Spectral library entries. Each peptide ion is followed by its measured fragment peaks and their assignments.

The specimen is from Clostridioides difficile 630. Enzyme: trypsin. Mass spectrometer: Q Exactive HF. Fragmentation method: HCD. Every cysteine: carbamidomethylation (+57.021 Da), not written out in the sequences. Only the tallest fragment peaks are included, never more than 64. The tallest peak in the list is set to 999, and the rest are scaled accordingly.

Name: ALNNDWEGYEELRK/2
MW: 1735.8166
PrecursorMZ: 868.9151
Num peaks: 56
116.127 46
129.103 226 y1-H2O
130.065 66
130.087 69 y1-NH3
136.076 185 imm. Y
140.226 46
143.118 60
147.113 84 y1
157.134 570 a2
159.092 200 imm. W
171.150 60
173.128 322
184.073 54
185.129 284 b2
201.103 70
201.123 373
204.262 46
208.485 50
209.891 419
212.068 57
229.093 199 internal NN
240.036 52
299.173 82 b3
300.192 336
303.214 85 y2
305.982 101
327.096 58
344.121 293 internal NND
348.525 47
416.299 232 y3
466.196 68
485.306 497
511.215 62 b5-NH3
528.241 113 b5
545.342 117 y4
674.381 274 y5
766.367 100
798.335 56
837.443 98 y6
838.877 58
860.409 97 prec-NH3^2
872.856 60
877.427 95
894.467 999 y7
895.455 307
1023.506 636 y8
1081.501 95
1092.562 245
1209.591 694 y9
1210.579 405
1324.619 352 y10
1325.598 63
1339.588 198
1366.709 72
1438.665 312 y11
1552.724 93
Probability: 0.99

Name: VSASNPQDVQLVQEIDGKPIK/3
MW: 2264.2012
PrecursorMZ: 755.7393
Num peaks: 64
101.071 68 imm. Q
120.081 61
129.103 526 y1-H2O
130.086 222 y1-NH3
131.082 62 internal SA-CO
136.076 268
147.113 387 y1
159.076 190 internal SA
159.113 299 a2
169.097 628 b2-H2O
183.149 91
185.164 67
186.124 65 internal GK
187.108 327 b2
197.128 75
198.123 61 internal PQ-CO
202.083 71 internal SN
225.123 69
226.118 287 internal PQ
228.135 71 internal VQ
231.099 81
240.135 304 b3-H2O
241.083 60
246.110 67 internal SAS
259.091 62
260.197 194 y2
301.151 75 internal DGK
341.146 570 internal PQD
342.144 174
345.179 64 b4
357.251 729 y3
412.221 69
440.214 270 internal PQDV
441.206 91 b5-H2O
459.221 101 b5
505.290 78 y9-H2O^2
542.369 445 y5
568.274 237 internal PQDVQ
603.005 88
657.393 280 y6
671.329 59
681.357 328 internal PQDVQL
770.473 275 y7
780.429 95
799.362 72 b8
881.515 70 y8-H2O
886.482 67
895.478 189 y16-NH3^2
899.520 258 y8
904.002 999 y16^2
961.024 85 y17^2
1010.549 277 y9-NH3
1026.495 94 b10
1027.577 556 y9
1037.526 65
1126.648 512 y10
1139.553 65
1239.736 281 y11
1250.520 217
1350.776 101 y12-NH3
1363.631 85
1367.790 234 y12
1368.775 90
1581.870 172 y14
Probability: 0.99

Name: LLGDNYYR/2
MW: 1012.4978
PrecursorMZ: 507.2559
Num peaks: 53
101.071 18
102.055 21
110.071 18
120.081 93
129.103 91
130.086 26
136.076 128 imm. Y
143.118 21
147.113 49
158.092 25 y1-NH3
169.134 20
175.120 118 y1
185.165 157
187.144 132
197.129 19
199.181 509 a2
207.112 15
209.953 21
209.979 20
213.159 24
215.139 19
226.155 23
227.177 74 b2
244.166 167
287.099 28 internal GDN
303.147 17
321.156 42 y2-NH3
338.182 42 y2
412.220 20
414.268 10
420.989 17
422.167 34
426.164 29
450.163 21 internal GDNY
484.219 17 y3-NH3
501.241 37 y3
523.263 41
540.251 18
568.204 18
598.259 32 y4-NH3
615.289 311 y4
630.383 22
651.323 17
683.458 19
685.406 19
713.287 10 y5-NH3
730.317 62 y5
769.327 19 y6-H2O
770.309 39 y6-NH3
787.337 999 y6
798.390 94
800.432 72
900.422 256 y7
Probability: 0.99

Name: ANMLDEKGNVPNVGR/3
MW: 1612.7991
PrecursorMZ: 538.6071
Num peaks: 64
104.054 103 imm. M
110.072 44
129.103 999
136.076 130
141.066 137
147.114 106
149.045 46
159.113 105
169.061 128 b2-NH3
171.113 97
173.129 88
175.120 84 y1
181.098 38
186.087 383 b2
187.108 128
192.102 36
199.110 73
201.123 49
210.907 97
212.102 40
217.137 40
224.104 92
232.141 55 y2
240.135 96
247.108 42
258.144 34
261.156 93
271.657 132 y5^2
281.050 39
283.051 47
299.061 175
300.101 49 b3-NH3
300.157 42
301.061 219
306.156 38
317.127 41 b3
362.171 44
417.035 157
445.253 114 y4
470.770 111 y9^2
477.232 180
525.285 35 y5-NH3
535.295 91 y10^2
542.305 952 y5
546.292 183
590.317 108
592.803 112 y11^2
641.373 48 y6
649.348 40 y12^2
659.371 50
678.309 48
694.357 94
714.868 54 y13^2
719.355 42
776.379 375
796.433 51
812.438 327 y8
842.423 38
889.465 162
925.365 47
927.468 50
973.434 36 b9
976.499 190
1189.601 44
Probability: 0.99

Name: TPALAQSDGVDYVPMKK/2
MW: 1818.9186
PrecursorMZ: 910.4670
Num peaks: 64
120.080 64
129.103 325 y1-H2O
136.076 35 imm. Y
147.113 66 y1
157.134 26 internal AL-CO
169.097 90 internal PA
171.113 109 a2
185.129 29 internal AL
199.108 184 b2
200.101 25 internal AQ
201.105 34 internal PM-CO
210.387 90
229.101 100 internal PM
240.136 23
252.133 94 b3-H2O
257.198 28 y2-H2O
258.145 29
260.143 29 internal MK
270.145 463 b3
275.207 169 y2
276.156 30
282.181 121 internal PAL
305.983 26
341.111 24
353.218 63 internal PALA
355.234 139 a4
357.196 197 internal PMK
365.219 85 b4-H2O
375.207 24
383.229 176 b4
406.248 64 y3
436.257 128 b5-H2O
454.264 121 b5
471.290 26
485.290 34 y4-H2O
503.301 999 y4
515.245 23
564.313 31 b6-H2O
582.326 31 b6
602.367 70 y5
765.430 106 y6
784.379 30 b8
859.934 50 y16^2
880.467 72 y7
892.431 29
900.937 24
901.451 84 prec-H2O^2
1036.545 139 y9
1039.520 88
1055.493 91 b11
1151.575 72 y10
1185.609 23
1200.565 32 b12-H2O
1218.576 27 b12
1238.607 225 y11
1282.617 24
1317.632 31 b13
1348.676 31 y12-H2O
1349.634 96 y12-NH3
1366.662 103 y12
1437.712 257 y13
1438.697 102
1550.794 56 y14
1621.805 24 y15
Probability: 0.99